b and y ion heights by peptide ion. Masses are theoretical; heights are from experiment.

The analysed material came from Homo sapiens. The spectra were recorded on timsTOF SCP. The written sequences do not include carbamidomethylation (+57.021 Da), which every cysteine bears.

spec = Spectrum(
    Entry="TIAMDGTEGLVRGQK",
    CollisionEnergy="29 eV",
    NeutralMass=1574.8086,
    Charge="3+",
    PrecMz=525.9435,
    mzs=[286.176, 332.193, 443.759, 488.294, 494.283, 522.793, 532.244, 580.307, 587.362, 589.265, 645.827, 681.346, 690.313, 700.446, 737.888, 757.468, 886.510, 987.558, 1044.580, 1159.607],
    intensities=[15, 39, 42, 35, 49, 95, 4, 43, 37, 20, 30, 100, 21, 33, 45, 63, 46, 23, 22, 25],
    assignment=["b(3)", "y(3)", "y(8)^2", "y(4)", "y(9)^2", "y(10)^2", "b(5)", "y(11)^2", "y(5)", "b(6)", "y(12)^2", "y(13)^2", "b(7)", "y(6)", "y(14)^2", "y(7)", "y(8)", "y(9)", "y(10)", "y(11)"]
)

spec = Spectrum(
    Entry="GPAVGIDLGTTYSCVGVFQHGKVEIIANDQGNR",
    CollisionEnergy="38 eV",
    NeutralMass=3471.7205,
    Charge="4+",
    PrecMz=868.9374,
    mzs=[226.119, 325.187, 382.208, 474.242, 495.293, 500.762, 589.269, 610.320, 703.312, 723.404, 774.349, 775.905, 780.425, 881.473, 887.433, 913.469, 963.003, 982.520, 991.514, 1000.517, 1041.048, 1121.063, 1296.635],
    intensities=[45, 52, 50, 43, 50, 5, 34, 37, 50, 46, 35, 58, 39, 44, 5, 52, 44, 22, 100, 10, 38, 53, 49],
    assignment=["b(3)", "b(4)", "b(5)", "y(4)", "b(6)", "y(9)^2", "y(5)", "b(7)", "y(6)", "b(8)", "y(7)", "y(14)^2", "b(9)", "b(10)", "y(8)", "y(16)^2", "y(17)^2", "b(11)", "y(18)^2", "y(9)", "y(19)^2", "y(20)^2", "y(23)^2"]
)

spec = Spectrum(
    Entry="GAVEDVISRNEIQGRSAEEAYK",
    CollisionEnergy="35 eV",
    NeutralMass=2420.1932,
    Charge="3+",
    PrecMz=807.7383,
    mzs=[771.388, 956.480, 1010.490, 1056.519, 1097.540, 1138.549],
    intensities=[100, 72, 36, 63, 52, 62],
    assignment=["b(8)", "b(18)^2", "y(9)", "b(20)^2", "y(19)^2", "y(10)"]
)

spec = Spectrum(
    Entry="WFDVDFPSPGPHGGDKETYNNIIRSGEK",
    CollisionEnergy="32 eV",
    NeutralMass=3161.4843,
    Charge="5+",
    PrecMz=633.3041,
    mzs=[276.155, 333.177, 334.155, 420.209, 449.182, 515.786, 548.250, 576.310, 647.841, 663.277, 689.394, 720.323, 802.478, 810.346, 833.923, 890.945, 907.398, 916.521, 1030.564, 1128.554],
    intensities=[70, 43, 91, 53, 66, 81, 27, 50, 83, 58, 81, 78, 100, 62, 64, 86, 47, 58, 54, 67],
    assignment=["y(2)", "y(3)", "b(2)", "y(4)", "b(3)", "y(9)^2", "b(4)", "y(5)", "y(11)^2", "b(5)", "y(6)", "b(13)^2", "y(7)", "b(6)", "y(14)^2", "y(16)^2", "b(7)", "y(8)", "y(9)", "y(21)^2"]
)

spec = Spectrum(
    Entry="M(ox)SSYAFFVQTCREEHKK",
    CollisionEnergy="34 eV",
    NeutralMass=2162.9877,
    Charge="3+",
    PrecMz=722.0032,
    mzs=[235.075, 275.208, 322.107, 412.267, 413.730, 485.170, 541.309, 556.207, 608.299, 657.833, 670.352, 703.276, 731.367, 804.901, 840.420, 921.951, 965.467, 986.484, 1008.983, 1087.531],
    intensities=[67, 29, 43, 30, 26, 47, 39, 49, 67, 31, 5, 66, 98, 63, 100, 46, 54, 73, 56, 40],
    assignment=["b(2)", "y(2)", "b(3)", "y(3)", "y(6)^2", "b(4)", "y(4)", "b(5)", "y(9)^2", "y(10)^2", "y(5)", "b(6)", "y(11)^2", "y(12)^2", "y(13)^2", "y(14)^2", "y(15)^2", "y(7)", "y(16)^2", "y(8)"]
)

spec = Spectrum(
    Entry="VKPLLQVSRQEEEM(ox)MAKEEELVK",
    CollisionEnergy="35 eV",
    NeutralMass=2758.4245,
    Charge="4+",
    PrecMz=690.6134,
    mzs=[246.181, 359.265, 473.266, 488.308, 538.786, 551.392, 612.304, 617.350, 746.393, 768.923, 778.519, 842.440, 874.488, 945.525, 991.464, 1040.998, 1076.566, 1105.027],
    intensities=[100, 86, 70, 72, 83, 10, 57, 62, 46, 61, 18, 77, 32, 22, 49, 17, 44, 78],
    assignment=["y(2)", "y(3)", "y(8)^2", "y(4)", "y(9)^2", "b(5)", "y(10)^2", "y(5)", "y(6)", "b(13)^2", "b(7)", "b(14)^2", "y(7)", "y(8)", "y(16)^2", "y(17)^2", "y(9)", "y(18)^2"]
)

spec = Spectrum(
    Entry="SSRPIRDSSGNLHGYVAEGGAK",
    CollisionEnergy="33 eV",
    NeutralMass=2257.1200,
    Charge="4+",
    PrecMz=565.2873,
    mzs=[331.172, 332.193, 349.209, 406.722, 428.225, 461.235, 494.746, 522.265, 532.273, 541.309, 579.286, 631.341, 635.829, 636.820, 680.336, 704.358, 732.869, 794.404, 851.426, 859.416, 899.453, 1020.996],
    intensities=[49, 58, 83, 100, 37, 41, 60, 58, 58, 50, 98, 70, 89, 92, 31, 23, 70, 46, 44, 8, 63, 49],
    assignment=["b(3)", "y(4)", "b(6)^2", "b(7)^2", "b(4)", "y(5)", "y(10)^2", "b(10)^2", "y(6)", "b(5)", "b(11)^2", "y(7)", "b(12)^2", "y(13)^2", "y(14)^2", "b(13)^2", "b(14)^2", "y(8)", "y(9)", "y(17)^2", "b(17)^2", "b(20)^2"]
)

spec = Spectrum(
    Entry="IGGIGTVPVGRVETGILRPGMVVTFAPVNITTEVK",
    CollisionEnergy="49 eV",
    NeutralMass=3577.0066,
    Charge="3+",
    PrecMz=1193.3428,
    mzs=[476.271, 577.319, 804.446, 1000.567, 1007.600, 1130.154],
    intensities=[99, 46, 33, 83, 73, 100],
    assignment=["y(4)", "y(5)", "y(7)", "y(9)", "b(11)", "b(23)^2"]
)

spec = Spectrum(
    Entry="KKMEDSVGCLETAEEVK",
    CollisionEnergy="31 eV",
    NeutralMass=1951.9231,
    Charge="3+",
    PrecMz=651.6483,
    mzs=[409.707, 504.266, 517.280, 539.758, 568.269, 575.304, 639.297, 676.351, 719.339, 725.339, 805.394, 818.408, 854.382, 875.429, 918.478, 1035.460, 1135.530],
    intensities=[43, 37, 37, 58, 100, 20, 57, 46, 37, 27, 16, 35, 33, 7, 54, 36, 42],
    assignment=["b(7)^2", "y(4)", "b(4)", "y(9)^2", "y(10)^2", "y(5)", "b(11)^2", "y(6)", "b(6)", "b(13)^2", "y(7)", "b(7)", "b(15)^2", "b(8)", "y(8)", "b(9)", "y(10)"]
)

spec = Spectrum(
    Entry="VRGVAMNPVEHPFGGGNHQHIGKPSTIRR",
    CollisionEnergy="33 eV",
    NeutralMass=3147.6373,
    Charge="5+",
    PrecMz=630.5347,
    mzs=[365.222, 413.224, 429.269, 457.780, 462.758, 483.304, 514.322, 582.852, 595.809, 614.344, 644.335, 646.881, 715.410, 728.387, 729.437, 746.380, 829.453, 857.532, 860.423, 924.508, 928.952, 931.498, 992.982, 1053.551, 1162.610],
    intensities=[41, 82, 79, 49, 61, 64, 61, 6, 64, 47, 83, 66, 36, 98, 23, 65, 49, 45, 100, 17, 73, 52, 62, 23, 72],
    assignment=["y(6)^2", "b(8)^2", "y(7)^2", "y(8)^2", "b(9)^2", "b(5)", "y(9)^2", "y(10)^2", "b(11)^2", "b(6)", "b(12)^2", "y(11)^2", "y(12)^2", "b(7)", "y(6)", "b(14)^2", "y(15)^2", "y(7)", "b(17)^2", "b(9)", "b(18)^2", "y(17)^2", "b(19)^2", "b(10)", "y(21)^2"]
)

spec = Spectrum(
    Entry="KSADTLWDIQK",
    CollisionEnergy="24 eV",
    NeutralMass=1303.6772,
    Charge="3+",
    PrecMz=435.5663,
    mzs=[275.171, 388.255, 402.198, 459.222, 503.246, 503.282, 616.330, 689.362, 917.436],
    intensities=[5, 62, 49, 41, 46, 76, 75, 100, 12],
    assignment=["y(2)", "y(3)", "b(4)", "b(8)^2", "b(5)", "y(4)", "b(6)", "y(5)", "b(8)"]
)

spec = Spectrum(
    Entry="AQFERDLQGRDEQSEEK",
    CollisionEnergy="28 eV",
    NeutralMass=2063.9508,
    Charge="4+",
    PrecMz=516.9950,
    mzs=[200.103, 276.155, 347.171, 374.175, 405.198, 492.230, 494.746, 539.244, 603.273, 620.289, 632.315, 658.821, 659.815, 717.329, 747.342, 749.331, 787.371, 795.379, 830.887, 859.901, 860.426, 864.358, 933.435],
    intensities=[21, 100, 33, 52, 45, 51, 65, 61, 80, 27, 34, 6, 54, 53, 43, 48, 56, 47, 41, 30, 41, 33, 47],
    assignment=["b(2)", "y(2)", "b(3)", "b(6)^2", "y(3)", "y(4)", "b(8)^2", "y(9)^2", "y(10)^2", "y(5)", "b(5)", "b(11)^2", "y(11)^2", "y(12)^2", "b(6)", "y(6)", "b(13)^2", "y(13)^2", "b(14)^2", "y(14)^2", "b(7)", "y(7)", "y(15)^2"]
)

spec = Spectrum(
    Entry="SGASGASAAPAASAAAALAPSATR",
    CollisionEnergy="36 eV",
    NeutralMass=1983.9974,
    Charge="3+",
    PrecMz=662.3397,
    mzs=[360.151, 393.727, 431.188, 518.221, 531.289, 589.258, 602.326, 660.295, 663.362, 715.410, 786.447, 828.385, 857.484, 899.422, 928.521, 949.490, 986.454, 999.558, 1057.491, 1270.602],
    intensities=[37, 57, 40, 48, 97, 18, 100, 24, 73, 50, 38, 29, 46, 26, 41, 27, 10, 23, 50, 5],
    assignment=["b(5)", "y(8)^2", "b(6)", "b(7)", "y(5)", "b(8)", "y(6)", "b(9)", "y(15)^2", "y(7)", "y(8)", "b(11)", "y(9)", "b(12)", "y(10)", "y(23)^2", "b(13)", "y(11)", "b(14)", "b(17)"]
)

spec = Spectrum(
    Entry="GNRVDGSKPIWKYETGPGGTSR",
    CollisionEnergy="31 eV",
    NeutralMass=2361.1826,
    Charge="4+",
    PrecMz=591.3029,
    mzs=[287.651, 316.162, 328.173, 420.220, 477.242, 512.780, 542.268, 574.294, 576.786, 599.290, 605.820, 631.316, 669.826, 669.867, 686.322, 732.363, 751.399, 774.894, 814.417, 815.920, 838.941, 861.406, 866.444, 894.955, 1024.469, 1024.553, 1152.564],
    intensities=[100, 28, 26, 26, 59, 20, 26, 48, 34, 24, 31, 12, 29, 36, 55, 24, 38, 33, 17, 29, 40, 28, 25, 26, 10, 11, 7],
    assignment=["y(6)^2", "y(7)^2", "b(3)", "y(4)", "y(5)", "b(10)^2", "b(5)", "y(6)", "y(11)^2", "b(6)", "b(11)^2", "y(7)", "y(12)^2", "b(12)^2", "b(7)", "y(8)", "b(13)^2", "y(14)^2", "b(8)", "b(14)^2", "y(15)^2", "y(9)", "b(15)^2", "b(16)^2", "y(10)", "b(10)", "y(11)"]
)